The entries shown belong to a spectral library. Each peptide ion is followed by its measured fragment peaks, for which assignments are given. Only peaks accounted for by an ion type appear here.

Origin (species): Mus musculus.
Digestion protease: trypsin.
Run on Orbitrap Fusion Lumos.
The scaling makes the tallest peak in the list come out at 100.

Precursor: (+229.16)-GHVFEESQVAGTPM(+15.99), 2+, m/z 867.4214
101.071 ... 1 <imm. Q> | 120.081 ... 2 <imm. F> | 159.076 ... 1 <internal-GT> | 166.053 ... 25 <y1> | 171.113 ... 1 <internal-VA> | 199.107 ... 22 <y2-CH4SO> | 216.098 ... 2 <internal-SQ> | 230.170 ... 8 <whole tag>
245.095 ... 2 <y2-H2O> | 249.124 ... 1 <internal-FE-CO> | 263.106 ... 100 <y2> | 277.118 ... 2 <internal-FE> | 287.192 ... 5 <b1> | 364.154 ... 2 <y3> | 396.255 ... 8 <a2> | 403.164 ... 6 <y4-H2O>
406.161 ... 2 <internal-FEE> | 424.250 ... 30 <b2> | 474.201 ... 2 <y5-H2O> | 495.324 ... 11 <a3> | 499.250 ... 13 <b7-H2O++> | 523.319 ... 32 <b3> | 563.280 ... 9 <b8-H2O++> | 572.285 ... 8 <b8++>
621.818 ... 2 <b9++> | 642.392 ... 5 <a4> | 670.387 ... 19 <b4> | 771.435 ... 6 <a5> | 799.430 ... 21 <b5> | 900.477 ... 6 <a6> | 928.471 ... 20 <b6> | 987.507 ... 4 <a7>
997.493 ... 8 <b7-H2O> | 1015.504 ... 12 <b7> | 1115.567 ... 7 <a8> | 1125.551 ... 8 <b8-H2O> | 1143.561 ... 22 <b8> | 1214.636 ... 5 <a9> | 1224.618 ... 2 <b9-H2O> | 1242.630 ... 11 <b9>
1313.667 ... 8 <b10> | 1370.686 ... 4 <b11> | 1443.741 ... 2 <a12> | 1453.724 ... 2 <b12-H2O> | 1471.734 ... 1 <b12>
Confidence in the match: fairly confident, 90%
Could also be: (+229.16)-GHVFEESQVAGTP(+15.99)M, doubtful, 5%

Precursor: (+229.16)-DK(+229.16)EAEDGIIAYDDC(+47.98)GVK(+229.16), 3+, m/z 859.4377
136.076 ... 5 <imm. Y> | 185.128 ... 1 <internal-IA> | 230.170 ... 25 <whole tag> | 279.097 ... 1 <internal-YD> | 345.197 ... 6 <b1> | 359.249 ... 2 <y1-NH3> | 376.276 ... 100 <y1> | 394.124 ... 2 <internal-YDD>
451.771 ... 5 <b4++> | 475.344 ... 17 <y2> | 514.355 ... 1 <y3-H2O> | 532.365 ... 92 <y3> | 674.460 ... 2 <a2> | 683.358 ... 1 <y4> | 702.455 ... 2 <b2> | 803.502 ... 5 <a3>
831.497 ... 12 <b3> | 902.534 ... 1 <b4> | 1003.588 ... 1 <a5> | 1031.577 ... 11 <b5> | 1128.593 ... 4 <b6-H2O> | 1146.604 ... 62 <b6> | 1147.514 ... 1 <y8> | 1185.617 ... 1 <b7-H2O>
1203.625 ... 96 <b7> | 1288.714 ... 49 <a8> | 1298.700 ... 4 <b8-H2O> | 1316.709 ... 66 <b8> | 1401.796 ... 3 <a9> | 1411.782 ... 3 <b9-H2O> | 1429.792 ... 27 <b9> | 1482.821 ... 2 <b10-H2O>
1500.830 ... 15 <b10> | 1663.888 ... 2 <b11> | 1778.918 ... 2 <b12> | 1893.944 ... 8 <b13>
Confidence in the match: fairly confident, 90%

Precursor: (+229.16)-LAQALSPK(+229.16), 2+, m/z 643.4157
185.092 ... 1 <internal-SP> | 200.103 ... 3 <internal-AQ> | 230.170 ... 100 <whole tag> | 271.140 ... 4 <internal-AQA> | 313.187 ... 2 <internal-QAL> | 315.259 ... 29 <a1> | 343.254 ... 41 <b1> | 376.275 ... 23 <y1>
384.224 ... 2 <internal-AQAL> | 386.296 ... 6 <a2> | 414.291 ... 32 <b2> | 473.328 ... 95 <y2> | 514.354 ... 10 <a3> | 542.349 ... 43 <b3> | 560.360 ... 37 <y3> | 585.392 ... 10 <a4>
613.387 ... 49 <b4> | 673.444 ... 16 <y4> | 698.476 ... 8 <a5> | 726.470 ... 37 <b5> | 744.481 ... 19 <y5> | 785.508 ... 4 <a6> | 795.493 ... 6 <b6-H2O> | 813.503 ... 35 <b6>
854.528 ... 2 <y6-H2O> | 855.510 ... 5 <y6-NH3> | 872.539 ... 12 <y6> | 943.575 ... 20 <y7>
Confidence in the match: confident, 99%

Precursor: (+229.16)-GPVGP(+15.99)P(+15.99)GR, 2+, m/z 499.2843
112.087 ... 4 <imm. R-NH3> | 143.081 ... 5 <internal-GP(+15.99)-CO> | 157.108 ... 1 <y1-H2O> | 158.092 ... 8 <y1-NH3> | 169.133 ... 9 <internal-PV-CO> | 171.076 ... 8 <internal-GP(+15.99)> | 175.119 ... 25 <y1> | 197.128 ... 3 <internal-PV>
199.108 ... 2 <internal-P(+15.99)P(+15.99)-CO> | 215.114 ... 2 <y2-NH3> | 227.102 ... 4 <internal-P(+15.99)P(+15.99)> | 230.170 ... 43 <whole tag> | 232.141 ... 1 <y2> | 254.150 ... 2 <internal-PVG> | 259.197 ... 12 <a1> | 284.124 ... 6 <internal-GP(+15.99)P(+15.99)>
287.192 ... 32 <b1> | 328.161 ... 18 <y3-NH3> | 341.145 ... 2 <internal-GP(+15.99)P(+15.99)G> | 345.188 ... 7 <y3> | 356.250 ... 2 <a2> | 384.244 ... 8 <b2> | 440.225 ... 3 <y4-H2O> | 441.209 ... 27 <y4-NH3>
455.318 ... 35 <a3> | 458.236 ... 13 <y4> | 483.313 ... 27 <b3> | 490.280 ... 3 <precursor-H2O++> | 512.339 ... 6 <a4> | 515.257 ... 22 <y5> | 537.267 ... 1 <internal-PVGP(+15.99)P(+15.99)G> | 540.334 ... 100 <b4>
614.325 ... 5 <y6> | 635.371 ... 3 <b5-H2O> | 653.383 ... 3 <b5> | 694.351 ... 5 <y7-NH3> | 711.378 ... 24 <y7> | 795.456 ... 5 <a7> | 823.453 ... 3 <b7>
Confidence in the match: fairly confident, 90%